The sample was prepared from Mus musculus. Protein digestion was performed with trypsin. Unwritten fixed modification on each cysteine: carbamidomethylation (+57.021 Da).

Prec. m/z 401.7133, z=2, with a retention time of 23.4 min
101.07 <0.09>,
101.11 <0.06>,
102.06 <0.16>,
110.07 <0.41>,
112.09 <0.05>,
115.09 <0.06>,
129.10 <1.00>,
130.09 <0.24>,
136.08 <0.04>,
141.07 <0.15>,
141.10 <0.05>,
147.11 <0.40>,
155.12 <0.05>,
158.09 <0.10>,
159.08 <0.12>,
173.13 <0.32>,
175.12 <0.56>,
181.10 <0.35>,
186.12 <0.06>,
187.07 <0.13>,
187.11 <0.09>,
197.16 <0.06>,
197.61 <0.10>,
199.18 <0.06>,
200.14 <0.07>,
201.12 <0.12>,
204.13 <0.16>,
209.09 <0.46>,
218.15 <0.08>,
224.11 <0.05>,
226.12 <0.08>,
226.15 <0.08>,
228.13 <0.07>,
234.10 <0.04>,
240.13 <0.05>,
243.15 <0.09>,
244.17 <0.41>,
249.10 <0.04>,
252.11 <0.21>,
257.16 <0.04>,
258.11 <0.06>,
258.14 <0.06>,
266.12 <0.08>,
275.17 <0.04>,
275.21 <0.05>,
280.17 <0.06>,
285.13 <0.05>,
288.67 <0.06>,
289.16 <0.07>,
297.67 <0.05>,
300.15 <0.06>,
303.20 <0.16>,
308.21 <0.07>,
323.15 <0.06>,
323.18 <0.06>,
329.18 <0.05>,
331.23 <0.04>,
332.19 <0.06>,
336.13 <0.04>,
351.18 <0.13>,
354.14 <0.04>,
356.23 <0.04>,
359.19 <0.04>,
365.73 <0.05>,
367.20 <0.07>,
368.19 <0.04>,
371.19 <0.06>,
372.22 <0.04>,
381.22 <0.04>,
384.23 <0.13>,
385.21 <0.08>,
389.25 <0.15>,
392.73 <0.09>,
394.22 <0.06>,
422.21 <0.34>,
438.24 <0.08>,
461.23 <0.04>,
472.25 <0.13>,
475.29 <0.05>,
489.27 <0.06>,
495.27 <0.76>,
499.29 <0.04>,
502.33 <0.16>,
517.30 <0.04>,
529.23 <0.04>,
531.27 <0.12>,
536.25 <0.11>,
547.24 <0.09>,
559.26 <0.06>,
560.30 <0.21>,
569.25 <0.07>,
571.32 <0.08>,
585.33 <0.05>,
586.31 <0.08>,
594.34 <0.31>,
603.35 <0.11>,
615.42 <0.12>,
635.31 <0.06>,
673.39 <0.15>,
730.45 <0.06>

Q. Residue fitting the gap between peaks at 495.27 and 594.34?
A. Gap of 99.07 observed, consistent with residue mass 99.07 for valine (V).

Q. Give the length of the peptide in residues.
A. The peptide is 8 residues long.

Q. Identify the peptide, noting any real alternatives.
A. [-17.0265]-QPVGGHPK (99%)

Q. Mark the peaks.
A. immonium Q at 101.07, immonium K at 101.11, immonium H at 110.07, y1-18 at 129.10, y1-17 at 130.09, y1 at 147.11, a2 at 181.10, b2 at 209.09, y2-18 at 226.15, y2 at 244.17, int(GGH) at 252.11, a3 at 280.17, y6-17^2+ at 289.16, y6^2+ at 297.67, int(VGGH) at 351.18, y3 at 381.22, y4 at 438.24, y5 at 495.27, a6 at 531.27, b6 at 559.26, y6 at 594.34